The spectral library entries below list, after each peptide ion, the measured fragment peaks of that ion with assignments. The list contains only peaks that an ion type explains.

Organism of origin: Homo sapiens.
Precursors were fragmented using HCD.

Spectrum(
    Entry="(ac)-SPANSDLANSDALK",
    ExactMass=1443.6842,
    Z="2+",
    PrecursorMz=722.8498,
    mz_array=[102.055, 129.102, 130.086, 147.112, 199.108, 209.091, 227.102, 260.197, 283.139, 298.139, 370.172, 485.198, 533.295, 647.329, 718.369, 831.454, 946.476, 1033.502, 1147.540, 1218.591],
    intensity_array=[42, 100, 42, 86, 17, 44, 39, 18, 60, 11, 15, 36, 15, 18, 33, 28, 33, 31, 46, 15],
    label=["a(1)", "y(1)-H2O", "y(1)-NH3", "y(1)", "a(2)", "b(2)-H2O", "b(2)", "y(2)", "int(PAN)", "b(3)", "int(PANS)", "int(PANSD)", "y(5)", "y(6)", "y(7)", "y(8)", "y(9)", "y(10)", "y(11)", "y(12)"]
)
Match confidence: secure

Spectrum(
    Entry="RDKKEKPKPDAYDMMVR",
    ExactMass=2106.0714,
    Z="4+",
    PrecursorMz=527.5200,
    mz_array=[102.055, 104.053, 136.076, 175.120, 274.188, 405.228, 536.269, 613.289, 651.296, 661.816, 885.397, 1097.479],
    intensity_array=[33, 31, 100, 48, 17, 36, 55, 9, 62, 49, 22, 85],
    label=["immonium E", "immonium M", "immonium Y", "y(1)", "y(2)", "y(3)", "y(4)", "y(10)++", "y(5)", "y(11)++", "y(7)", "y(9)"]
)
Match confidence: probable

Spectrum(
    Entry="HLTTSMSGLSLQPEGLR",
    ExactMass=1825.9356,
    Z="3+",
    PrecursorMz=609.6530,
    mz_array=[101.071, 104.053, 110.072, 143.118, 171.113, 173.129, 175.119, 201.124, 223.156, 242.152, 251.150, 286.165, 341.187, 345.225, 370.673, 399.185, 474.270, 522.264, 540.280, 554.293, 571.321, 653.309, 671.320, 681.371, 682.357, 699.380, 758.357, 797.363, 812.465, 815.371, 899.497, 928.456, 997.479, 1015.491],
    intensity_array=[11, 10, 28, 11, 6, 16, 25, 15, 8, 7, 18, 12, 8, 20, 7, 7, 7, 7, 9, 8, 100, 5, 8, 6, 13, 26, 8, 11, 16, 25, 27, 7, 17, 7],
    label=["immonium Q", "immonium M", "immonium H", "int(GL-CO)", "int(GL)", "int(LS-CO)", "y(1)", "int(LS)", "a(2)", "int(LQ)", "b(2)", "y(5)++", "y(6)-H2O++", "y(3)", "b(7)-H2O++", "b(8)-H2O++", "y(4)", "b(5)-H2O", "b(5)", "y(5)-NH3", "y(5)", "b(6)-H2O", "b(6)", "y(6)-H2O", "y(6)-NH3", "y(6)", "b(7)", "b(8)-H2O", "y(7)", "b(8)", "y(8)", "b(9)", "b(10)-H2O", "b(10)"]
)
Match confidence: secure